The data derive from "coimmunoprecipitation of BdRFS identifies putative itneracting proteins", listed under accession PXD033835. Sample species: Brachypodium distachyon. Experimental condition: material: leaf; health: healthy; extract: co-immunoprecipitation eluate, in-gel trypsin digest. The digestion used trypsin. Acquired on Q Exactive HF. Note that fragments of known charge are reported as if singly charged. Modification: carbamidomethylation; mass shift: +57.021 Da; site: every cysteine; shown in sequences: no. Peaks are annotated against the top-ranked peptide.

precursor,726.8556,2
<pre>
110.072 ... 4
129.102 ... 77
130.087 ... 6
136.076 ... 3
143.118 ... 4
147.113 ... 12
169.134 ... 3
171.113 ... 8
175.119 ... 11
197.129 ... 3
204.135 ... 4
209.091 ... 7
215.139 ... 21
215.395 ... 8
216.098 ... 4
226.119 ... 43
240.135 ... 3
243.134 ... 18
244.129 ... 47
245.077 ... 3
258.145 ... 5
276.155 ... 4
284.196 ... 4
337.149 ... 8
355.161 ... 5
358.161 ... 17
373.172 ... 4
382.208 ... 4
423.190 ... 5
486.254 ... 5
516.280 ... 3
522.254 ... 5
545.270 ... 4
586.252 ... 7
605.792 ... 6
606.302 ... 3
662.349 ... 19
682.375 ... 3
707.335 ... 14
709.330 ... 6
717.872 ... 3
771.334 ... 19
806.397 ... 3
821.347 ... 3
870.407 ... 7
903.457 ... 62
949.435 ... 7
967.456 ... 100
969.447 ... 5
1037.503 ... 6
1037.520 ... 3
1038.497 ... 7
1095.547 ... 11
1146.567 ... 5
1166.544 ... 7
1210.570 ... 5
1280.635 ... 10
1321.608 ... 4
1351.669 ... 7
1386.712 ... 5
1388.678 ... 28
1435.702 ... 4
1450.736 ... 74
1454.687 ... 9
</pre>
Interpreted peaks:
m/z 147.11: y1 +K
m/z 276.16: y2 +E
m/z 423.19: y3 +M(ox)
m/z 586.25: y4 +Y
m/z 771.33: y6 +GQ
m/z 870.41: y7 +V
m/z 967.46: y8 +P
m/z 1095.55: y9 +K
m/z 1210.57: y10 +D
m/z 605.79: y10²⁺
m/z 243.13: b2 +LE
m/z 358.16: b3 +D
m/z 486.25: b4 +K
m/z 682.38: b6 +PV
m/z 129.10: y1-H2O
m/z 130.09: y1-NH3
m/z 258.15: y2-H2O
m/z 522.25: y4-CH4SO
m/z 707.34: y6-CH4SO
m/z 903.46: y8-CH4SO
m/z 949.44: y8-H2O
m/z 1321.61: y11-H2O
m/z 215.14: a2
m/z 355.16: internal-EDK-H2O
m/z 373.17: internal-EDK
m/z 382.21: internal-PVGQ
m/z 545.27: internal-PVGQY
m/z 136.08: immonium Y
Ranking: {"LEDKPVGQYM(ox)EK": "high"}
Theoretical neutral mass: 1451.6966 Da
Precursor error: +0.0 ppm
Explained intensity: 54%